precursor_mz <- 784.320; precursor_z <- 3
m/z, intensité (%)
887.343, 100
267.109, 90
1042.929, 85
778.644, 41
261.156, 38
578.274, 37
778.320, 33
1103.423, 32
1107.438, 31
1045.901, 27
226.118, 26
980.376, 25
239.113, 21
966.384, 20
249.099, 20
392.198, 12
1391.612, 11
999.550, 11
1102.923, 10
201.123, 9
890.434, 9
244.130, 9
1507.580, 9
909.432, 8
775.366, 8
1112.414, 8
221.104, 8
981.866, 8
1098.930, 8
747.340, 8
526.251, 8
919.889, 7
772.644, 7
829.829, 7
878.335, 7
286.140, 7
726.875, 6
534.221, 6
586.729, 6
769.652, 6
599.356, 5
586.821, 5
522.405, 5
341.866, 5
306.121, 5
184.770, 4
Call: HESC[Carbamidomethyl]GQC[Carbamidomethyl]TPC[Carbamidomethyl]REGVDWMNK (90%)
PTMs: carbamidomethylation on C4, carbamidomethylation on C7 and carbamidomethylation on C10
Calculated mass: 2349.9347 Da
Matched intensity: 72%
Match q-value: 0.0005
Protein: NADH dehydrogenase [ubiquinone] flavoprotein 1, mitochondrial (Ndufv1, Q91YT0)
Protein positions: 376-394
Observed mass: 2349.938 Da
Labelled peaks: 261.156 y2, 392.198 y3, 578.274 y4, 1391.612 y11, 1042.929 y17++, 1107.438 y18++, 267.109 b2, 829.829 b14++, 887.343 b15++, 980.376 b16++, 1045.901 b17++, 1102.923 b18++, 244.130 y2-NH3, 1098.930 y18-NH3++, 249.099 b2-H2O, 878.335 b15-H2O++, 239.113 a2, 778.320 precursor-H2O+++, 778.644 precursor-NH3+++, 286.140 int. EGV

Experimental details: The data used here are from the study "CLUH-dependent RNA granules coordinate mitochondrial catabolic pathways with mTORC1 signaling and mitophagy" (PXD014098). Organism: Mus musculus. Conditions of this sample: material: primary hepatocytes; genotype: liver-specific Cluh knockout. The digest was prepared with trypsin. MS/MS on Q Exactive, fragmentation by HCD.